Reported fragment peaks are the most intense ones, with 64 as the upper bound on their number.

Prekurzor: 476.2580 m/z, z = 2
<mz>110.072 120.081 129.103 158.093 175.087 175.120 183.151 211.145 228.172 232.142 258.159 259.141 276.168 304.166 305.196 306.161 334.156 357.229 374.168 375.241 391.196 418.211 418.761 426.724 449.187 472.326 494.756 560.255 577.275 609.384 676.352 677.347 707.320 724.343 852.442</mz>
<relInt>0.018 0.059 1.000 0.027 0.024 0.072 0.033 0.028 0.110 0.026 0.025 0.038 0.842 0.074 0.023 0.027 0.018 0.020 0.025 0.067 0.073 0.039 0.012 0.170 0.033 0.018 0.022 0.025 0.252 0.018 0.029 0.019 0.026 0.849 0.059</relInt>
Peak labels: 724.343 = y5; 276.168 = y2; 577.275 = y4; 426.724 = y6++; 228.172 = b2; 391.196 = y3; 175.120 = y1; 375.241 = b3; 120.081 = immonium F; 852.442 = y6; 418.211 = y6-NH3++; 259.141 = y2-NH3; 449.187 = internal-FWD; 676.352 = b5; 211.145 = b2-NH3; 158.093 = y1-NH3; 306.161 = internal-FW-CO; 707.320 = y5-NH3; 258.159 = y2-H2O; 374.168 = y3-NH3; 357.229 = b3-H2O; 334.156 = internal-FW
Putative peptide: VKFWDTR
Probability correct: 0.99
Modified residues: none
Matched intensity: 69%
Source protein: EARP and GARP complex-interacting protein 1 (EIPR1, Q53HC9)
Position in protein: 253-259
Protein's organism: Homo sapiens

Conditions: The sample analysed here came from Homo sapiens. Enzymatic digestion was performed using trypsin. Peptides were fragmented with HCD.